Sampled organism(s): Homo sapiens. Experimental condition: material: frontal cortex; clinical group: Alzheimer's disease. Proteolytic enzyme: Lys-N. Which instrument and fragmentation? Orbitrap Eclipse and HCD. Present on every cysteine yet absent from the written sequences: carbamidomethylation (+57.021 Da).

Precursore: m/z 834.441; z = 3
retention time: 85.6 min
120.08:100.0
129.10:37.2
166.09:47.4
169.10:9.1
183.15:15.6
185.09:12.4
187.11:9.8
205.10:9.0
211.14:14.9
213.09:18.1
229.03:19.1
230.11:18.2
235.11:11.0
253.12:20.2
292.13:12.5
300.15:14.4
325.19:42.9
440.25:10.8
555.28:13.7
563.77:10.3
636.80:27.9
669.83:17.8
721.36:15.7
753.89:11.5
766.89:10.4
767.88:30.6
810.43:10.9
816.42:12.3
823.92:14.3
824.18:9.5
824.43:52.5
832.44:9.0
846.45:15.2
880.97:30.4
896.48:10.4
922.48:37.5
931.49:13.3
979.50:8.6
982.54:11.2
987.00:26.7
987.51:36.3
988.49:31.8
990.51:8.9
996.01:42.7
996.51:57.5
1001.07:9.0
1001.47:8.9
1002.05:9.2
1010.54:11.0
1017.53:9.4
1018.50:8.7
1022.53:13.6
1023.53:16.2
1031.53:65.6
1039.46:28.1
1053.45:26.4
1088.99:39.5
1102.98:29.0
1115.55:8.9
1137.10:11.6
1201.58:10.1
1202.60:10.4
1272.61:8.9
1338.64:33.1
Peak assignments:
mz,ion
230.11,y2 +NP
440.25,y4 +PL
846.45,b7
1201.58,b10 +PEE
1338.64,b11 +H
669.83,b11 2+
767.88,b13 2+ +PV
824.43,b14 2+ +L
880.97,b15 2+ +L
931.49,b16 2+ +T
996.01,b17 2+ +E
1031.53,b18 2+ +A
213.09,y2-NH3
325.19,y3-H2O
982.54,y18-H2O 2+
922.48,b16-H2O 2+
987.00,b17-H2O 2+
1022.53,b18-H2O 2+
987.51,b17-H2O 2+ isotope
996.51,b17 2+ isotope
1202.60,b10 isotope
Call: YNELRVAPEEHPVLLTEAPLNP
Confidence: 0.90
Mods: none
Formula: C113H177N29O35
Calculated monoisotopic mass: 2500.2962 Da
Intensity explained: 44%
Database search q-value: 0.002
Precursor neutral mass: 2500.301 Da
Peptide ends: one end was not made by the enzyme